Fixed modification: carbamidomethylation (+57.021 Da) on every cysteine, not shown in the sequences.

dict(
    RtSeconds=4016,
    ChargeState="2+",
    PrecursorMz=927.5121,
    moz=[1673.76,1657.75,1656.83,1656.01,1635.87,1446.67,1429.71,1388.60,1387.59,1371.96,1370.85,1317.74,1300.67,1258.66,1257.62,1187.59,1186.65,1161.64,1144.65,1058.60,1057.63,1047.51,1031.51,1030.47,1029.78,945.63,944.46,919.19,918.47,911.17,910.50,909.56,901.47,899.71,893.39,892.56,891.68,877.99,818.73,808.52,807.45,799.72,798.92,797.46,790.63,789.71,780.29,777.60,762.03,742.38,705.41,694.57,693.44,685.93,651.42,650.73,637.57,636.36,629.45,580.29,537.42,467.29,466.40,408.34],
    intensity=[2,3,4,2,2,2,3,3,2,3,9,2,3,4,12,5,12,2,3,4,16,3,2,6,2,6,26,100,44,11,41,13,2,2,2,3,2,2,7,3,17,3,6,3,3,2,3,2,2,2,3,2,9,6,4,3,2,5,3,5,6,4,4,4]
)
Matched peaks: [(918.47, "precursor-H2O++"), (910.50, "b8"), (944.46, "y8"), (807.45, "y7"), (1057.63, "y9"), (1257.62, "y11"), (1186.65, "y10"), (693.44, "y6"), (1370.85, "y12"), (798.92, "y14++"), (685.93, "y12++"), (537.42, "y4"), (945.63, "y8 isotope"), (580.29, "b5-NH3"), (1187.59, "y10 isotope"), (636.36, "y5"), (466.40, "b4-H2O"), (1058.60, "y9 isotope"), (1656.83, "b15-NH3"), (651.42, "b6-NH3"), (1258.66, "y11 isotope"), (408.34, "y3"), (1047.51, "b9"), (1300.67, "b12-NH3"), (1429.71, "b13-NH3"), (1144.65, "b10-NH3"), (780.29, "b7-NH3"), (808.52, "y7 isotope"), (1371.96, "y12 isotope"), (892.56, "b8-H2O"), (797.46, "b7"), (1657.75, "b15-NH3 isotope"), (629.45, "y11++"), (1161.64, "b10"), (742.38, "y13++"), (1317.74, "b12"), (694.57, "y6 isotope")]
Shortlist: {"QELILAEIHNGVEQVR(+6)": "99%"}
Mods: a heavy SILAC label on R16
Chemical formula: C74[13C]6H134N24O26
Precursor mass error: -0.3 ppm
Explained intensity: 61%
Cleavages seen: 12 of 15
From protein: Aminoacyl tRNA synthase complex-interacting multifunctional protein 1 (Aimp1, P31230)
Species: Mus musculus
Neutral mass: 1853.010 Da
Order not fixed by the main ion series: Q1-E2, Q14-R16

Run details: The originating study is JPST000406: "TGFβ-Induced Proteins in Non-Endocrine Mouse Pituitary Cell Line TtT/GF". The specimen is from Mus musculus. Conditions of this sample: strain: TtT/GF; material: cultured cells; silac mix: vehicle (light) and SB431542 TGFβ receptor I inhibitor (heavy); fraction: fraction 4. Proteins were proteolysed with trypsin. The spectra were recorded on LTQ Orbitrap. Fragments were measured at unit resolution, so match them within 0.5 m/z.